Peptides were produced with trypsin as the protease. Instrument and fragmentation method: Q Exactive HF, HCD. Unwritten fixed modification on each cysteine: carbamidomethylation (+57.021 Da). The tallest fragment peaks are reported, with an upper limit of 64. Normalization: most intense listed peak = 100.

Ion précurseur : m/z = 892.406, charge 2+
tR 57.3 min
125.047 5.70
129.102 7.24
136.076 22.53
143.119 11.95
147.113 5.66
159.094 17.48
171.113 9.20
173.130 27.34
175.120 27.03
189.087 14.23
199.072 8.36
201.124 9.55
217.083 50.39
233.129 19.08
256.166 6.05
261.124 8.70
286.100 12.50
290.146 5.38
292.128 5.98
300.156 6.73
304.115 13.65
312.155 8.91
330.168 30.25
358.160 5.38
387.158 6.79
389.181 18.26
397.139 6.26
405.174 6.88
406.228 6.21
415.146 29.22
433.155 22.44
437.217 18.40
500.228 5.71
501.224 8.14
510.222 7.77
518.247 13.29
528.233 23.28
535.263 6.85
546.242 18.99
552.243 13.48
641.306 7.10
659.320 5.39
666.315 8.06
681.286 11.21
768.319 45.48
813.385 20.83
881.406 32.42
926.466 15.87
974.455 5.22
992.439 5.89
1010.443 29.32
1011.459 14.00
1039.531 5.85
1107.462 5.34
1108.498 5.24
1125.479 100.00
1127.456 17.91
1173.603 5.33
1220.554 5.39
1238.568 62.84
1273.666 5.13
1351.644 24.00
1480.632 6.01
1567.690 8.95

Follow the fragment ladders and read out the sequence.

In neutral form, the 2+ precursor at m/z 892.406 has a mass of 1782.797 Da.

y series | from C-terminus | start H2O + H+ (19.018):
y1 175.120: +156.102 = R
y2 290.146: +115.026 = D
y3 437.217: +147.071 = F
y4 552.243: +115.026 = D
y5 681.286: +129.043 = E
y6 768.319: +87.033 = S
y7 881.406: +113.087 = L/I
y8 1010.443: +129.037 = E
y9 1125.479: +115.036 = D
y10 1238.568: +113.089 = L/I
y11 1351.644: +113.076 = L/I
Whole peptide (MH+) minus the last y ion: 432.16 = a gap (residues unknown)

b ions in order from the N-terminus, measured from a proton (1.007):
b2 217.083: +216.076 = a gap that could be D + T, or E + S
b3 304.115: +87.032 = S
b4 433.155: +129.040 = E
b5 546.242: +113.087 = L/I
b6 659.320: +113.078 = L/I

Reading, N- to C-terminus: [216.076 Da]SELLDELSEDFDR (unresolved stretches are given as masses). Each L may be isoleucine.

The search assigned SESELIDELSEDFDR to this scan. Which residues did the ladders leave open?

- SE: calculated 216.075, observed 216.076
Peptide mass: 1782.780 Da (calculated).

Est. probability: 0.99
Matched peaks: 1125.479 -> y9 | 1238.568 -> y10 | 217.083 -> b2 | 768.319 -> y6 | 881.406 -> y7 | 330.168 -> int. SEL | 1010.443 -> y8 | 415.146 -> b4-18 | 173.130 -> int. LS-28 | 175.120 -> y1 | 1351.644 -> y11 | 528.233 -> b5-18 | 433.155 -> b4 | 546.242 -> b5 | 437.217 -> y3 | 189.087 -> a2 | 304.115 -> b3 | 552.243 -> y4 | 518.247 -> a5 | 681.286 -> y5 | 201.124 -> int. LS | 312.155 -> int. SEL-18 | 199.072 -> b2-18 | 992.439 -> y8-18 | 659.320 -> b6 | 1220.554 -> y10-18 | 358.160 -> int. IDE | 290.146 -> y2 | 1107.462 -> y9-18